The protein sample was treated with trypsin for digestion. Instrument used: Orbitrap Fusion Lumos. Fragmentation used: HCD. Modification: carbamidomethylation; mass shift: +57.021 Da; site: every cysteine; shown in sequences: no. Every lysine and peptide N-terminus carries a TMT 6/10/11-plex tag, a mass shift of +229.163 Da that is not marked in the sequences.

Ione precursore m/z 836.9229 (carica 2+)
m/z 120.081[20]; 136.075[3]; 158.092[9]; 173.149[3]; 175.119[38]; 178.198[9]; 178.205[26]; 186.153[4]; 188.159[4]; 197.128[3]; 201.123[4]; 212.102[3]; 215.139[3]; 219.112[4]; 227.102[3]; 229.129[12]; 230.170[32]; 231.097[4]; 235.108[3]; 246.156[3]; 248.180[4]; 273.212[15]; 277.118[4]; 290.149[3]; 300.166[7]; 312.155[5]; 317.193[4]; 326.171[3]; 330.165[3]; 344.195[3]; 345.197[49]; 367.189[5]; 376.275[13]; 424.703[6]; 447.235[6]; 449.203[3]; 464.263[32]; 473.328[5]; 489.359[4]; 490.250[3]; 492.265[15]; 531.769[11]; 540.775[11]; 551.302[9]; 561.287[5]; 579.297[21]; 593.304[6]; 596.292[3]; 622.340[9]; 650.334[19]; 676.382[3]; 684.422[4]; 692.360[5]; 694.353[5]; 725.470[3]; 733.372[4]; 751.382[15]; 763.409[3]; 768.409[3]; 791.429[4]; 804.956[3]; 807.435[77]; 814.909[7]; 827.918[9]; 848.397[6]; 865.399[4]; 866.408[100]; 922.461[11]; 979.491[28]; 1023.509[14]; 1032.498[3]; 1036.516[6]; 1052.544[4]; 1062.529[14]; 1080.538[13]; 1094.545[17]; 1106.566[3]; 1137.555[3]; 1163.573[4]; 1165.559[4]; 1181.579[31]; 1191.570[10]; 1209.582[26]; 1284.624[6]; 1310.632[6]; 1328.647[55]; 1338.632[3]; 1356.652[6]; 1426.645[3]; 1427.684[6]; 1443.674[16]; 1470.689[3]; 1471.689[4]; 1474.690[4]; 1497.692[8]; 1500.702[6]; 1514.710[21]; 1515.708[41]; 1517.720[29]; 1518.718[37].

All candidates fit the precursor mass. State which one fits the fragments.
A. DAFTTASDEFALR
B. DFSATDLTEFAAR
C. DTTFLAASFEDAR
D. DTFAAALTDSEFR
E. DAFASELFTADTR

Which one? B, DFSATDLTEFAAR.

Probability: 99%
Ion assignments: 175.119 [y1] | 246.156 [y2] | 317.193 [y3] | 464.263 [y4] | 593.304 [y5] | 694.353 [y6] | 807.435 [y7] | 922.461 [y8] | 1023.509 [y9] | 1094.545 [y10] | 1181.579 [y11] | 1328.647 [y12] | 345.197 [b1] | 492.265 [b2] | 579.297 [b3] | 650.334 [b4] | 751.382 [b5] | 866.408 [b6] | 979.491 [b7] | 1080.538 [b8] | 1209.582 [b9] | 1356.652 [b10] | 1427.684 [b11] | 158.092 [y1-NH3] | 229.129 [y2-NH3] | 300.166 [y3-NH3] | 447.235 [y4-NH3] | 1163.573 [y11-H2O] | 1310.632 [y12-H2O] | 561.287 [b3-H2O] | 733.372 [b5-H2O] | 848.397 [b6-H2O] | 1062.529 [b8-H2O] | 1191.570 [b9-H2O] | 1338.632 [b10-H2O] | 551.302 [a3] | 622.340 [a4] | 1052.544 [a8] | 827.918 [precursor-H2O++] | 197.128 [int(LT-H2O)] | 215.139 [int(LT)] | 219.112 [int(FA)] | 231.097 [int(TE)] | 235.108 [int(FS)] | 277.118 [int(EF)] | 290.149 [int(FAA)] | 312.155 [int(TDL-H2O)] | 330.165 [int(TDL)] | 449.203 [int(TEFA)] | 120.081 [immonium F] | 230.170 [intact tag]